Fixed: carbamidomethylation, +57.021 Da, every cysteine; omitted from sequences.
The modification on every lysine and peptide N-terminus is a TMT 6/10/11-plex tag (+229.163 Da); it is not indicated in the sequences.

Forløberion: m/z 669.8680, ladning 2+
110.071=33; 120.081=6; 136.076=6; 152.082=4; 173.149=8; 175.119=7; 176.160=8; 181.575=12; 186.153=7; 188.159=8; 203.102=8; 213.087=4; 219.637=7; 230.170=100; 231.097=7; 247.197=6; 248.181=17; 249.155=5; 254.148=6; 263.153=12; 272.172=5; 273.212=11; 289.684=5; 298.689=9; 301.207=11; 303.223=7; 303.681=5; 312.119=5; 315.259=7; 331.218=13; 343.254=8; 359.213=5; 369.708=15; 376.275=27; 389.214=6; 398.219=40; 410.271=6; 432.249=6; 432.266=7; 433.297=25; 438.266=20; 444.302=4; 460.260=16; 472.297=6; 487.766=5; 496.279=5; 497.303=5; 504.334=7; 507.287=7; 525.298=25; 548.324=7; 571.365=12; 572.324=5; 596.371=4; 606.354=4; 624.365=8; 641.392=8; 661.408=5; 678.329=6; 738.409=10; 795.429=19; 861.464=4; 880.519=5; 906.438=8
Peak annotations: 376.275 y1 | 433.297 y2 | 548.324 y3 | 661.408 y4 | 331.218 b1 | 460.260 b2 | 678.329 b3 | 906.438 b5 | 861.464 y5-H2O | 303.223 a1 | 432.266 a2 | 230.170 whole tag
Best match: TEW[Dioxidation]LDGK
Confidence in the match: 90%
Close rivals: none
Modified residues: dioxidation on W3
Precursor error: -1.4 ppm
Share of listed intensity explained: 32%
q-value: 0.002
Source protein: Peptidyl-prolyl cis-trans isomerase A (Ppia, P17742)
Protein positions: 119-125
Neutral mass: 1337.721 Da

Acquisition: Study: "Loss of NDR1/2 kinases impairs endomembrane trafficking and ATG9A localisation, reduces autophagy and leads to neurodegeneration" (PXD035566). Sample origin: Mus musculus. Conditions of this sample: strain: C57BL/6J background; material: hippocampus; time: postnatal day 20; extract: total proteome (phospho-enrichment flow-through), high-pH reversed-phase fraction; tmt mix: 5 control and 5 Ndr1/2 double knockout hippocampi; fraction: high-pH fraction 4. The peptides result from digestion with trypsin. Measured on Orbitrap Eclipse (HCD).